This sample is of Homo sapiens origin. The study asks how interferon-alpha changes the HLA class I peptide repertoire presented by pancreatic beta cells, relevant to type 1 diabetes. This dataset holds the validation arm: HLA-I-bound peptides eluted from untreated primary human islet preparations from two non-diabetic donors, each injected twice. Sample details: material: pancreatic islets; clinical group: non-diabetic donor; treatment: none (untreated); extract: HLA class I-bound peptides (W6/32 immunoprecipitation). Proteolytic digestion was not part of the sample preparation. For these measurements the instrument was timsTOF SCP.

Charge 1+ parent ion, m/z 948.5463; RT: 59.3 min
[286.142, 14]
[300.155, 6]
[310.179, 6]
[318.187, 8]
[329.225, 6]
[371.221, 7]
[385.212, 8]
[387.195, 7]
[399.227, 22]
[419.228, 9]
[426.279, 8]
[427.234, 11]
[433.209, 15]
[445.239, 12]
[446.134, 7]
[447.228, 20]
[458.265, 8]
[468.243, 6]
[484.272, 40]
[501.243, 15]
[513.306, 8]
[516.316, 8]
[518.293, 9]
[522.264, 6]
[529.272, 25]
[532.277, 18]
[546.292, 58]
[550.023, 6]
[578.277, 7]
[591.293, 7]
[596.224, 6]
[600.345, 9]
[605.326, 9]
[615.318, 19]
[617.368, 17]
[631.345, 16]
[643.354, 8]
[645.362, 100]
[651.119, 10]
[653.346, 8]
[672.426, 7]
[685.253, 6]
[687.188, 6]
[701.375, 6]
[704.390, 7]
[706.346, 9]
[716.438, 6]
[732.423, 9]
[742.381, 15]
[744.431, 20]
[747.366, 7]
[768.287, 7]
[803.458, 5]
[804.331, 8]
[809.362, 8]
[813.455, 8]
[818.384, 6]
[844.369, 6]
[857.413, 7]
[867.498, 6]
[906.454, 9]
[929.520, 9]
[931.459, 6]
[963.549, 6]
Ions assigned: 318.19 [b3+ +FIG], 447.23 [b4+ +E], 546.29 [b5+ +V], 645.36 [b6+ +V], 744.43 [b7+ +V], 813.46 [b8-H2O+], 419.23 [a4+], 518.29 [a5+], 617.37 [a6+], 716.44 [a7+], 286.14 [internal GEV], 300.16 [internal IGE], 385.21 [internal GEVV], 399.23 [internal IGEV]
First choice: FIGEVVVSV (confidence 98%)
Modifications: none | Mass error: +6.6 ppm | Intensity explained: 39% | Source protein: Unconventional myosin-Id (MYO1D, O94832) | Location: 41-49 | Taxon: Homo sapiens | Neutral mass: 947.539 Da